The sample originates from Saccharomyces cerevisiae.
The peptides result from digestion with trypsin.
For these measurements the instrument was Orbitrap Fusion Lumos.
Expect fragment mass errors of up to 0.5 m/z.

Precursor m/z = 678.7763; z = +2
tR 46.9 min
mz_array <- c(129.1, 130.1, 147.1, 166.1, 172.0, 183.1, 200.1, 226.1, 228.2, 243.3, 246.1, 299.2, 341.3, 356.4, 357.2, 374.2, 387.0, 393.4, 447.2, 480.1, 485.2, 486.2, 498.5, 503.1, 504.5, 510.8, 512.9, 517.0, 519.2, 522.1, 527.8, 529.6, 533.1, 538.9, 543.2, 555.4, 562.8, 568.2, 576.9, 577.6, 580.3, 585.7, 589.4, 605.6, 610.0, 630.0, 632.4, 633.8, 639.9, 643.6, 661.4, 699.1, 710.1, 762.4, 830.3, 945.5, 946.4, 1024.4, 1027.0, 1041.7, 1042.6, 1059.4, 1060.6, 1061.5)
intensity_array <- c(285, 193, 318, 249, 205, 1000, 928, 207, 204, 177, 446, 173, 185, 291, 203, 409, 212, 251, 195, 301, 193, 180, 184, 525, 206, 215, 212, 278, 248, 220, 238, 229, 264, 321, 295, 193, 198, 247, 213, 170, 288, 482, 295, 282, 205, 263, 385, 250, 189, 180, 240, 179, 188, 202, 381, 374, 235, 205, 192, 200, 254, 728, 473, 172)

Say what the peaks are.
y1 (147.1) | y2 (246.1) | y3 (374.2) | y4 (503.1) | y5 (632.4) | b2 (200.1) | y1-18 (129.1) | y2-18 (228.2) | y4-18 (485.2) | y7-98 (830.3) | y8-98 (945.5) | y9-98 (1059.4) | b2-17 (183.1) | a2 (172.0) | a5 (568.2) | precursor-98(2+) (630.0) | y8-98 isotope (946.4) | y9-98 isotope (1060.6)

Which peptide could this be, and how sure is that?
#1 AQNDS[Phospho]EEEQVK: 99%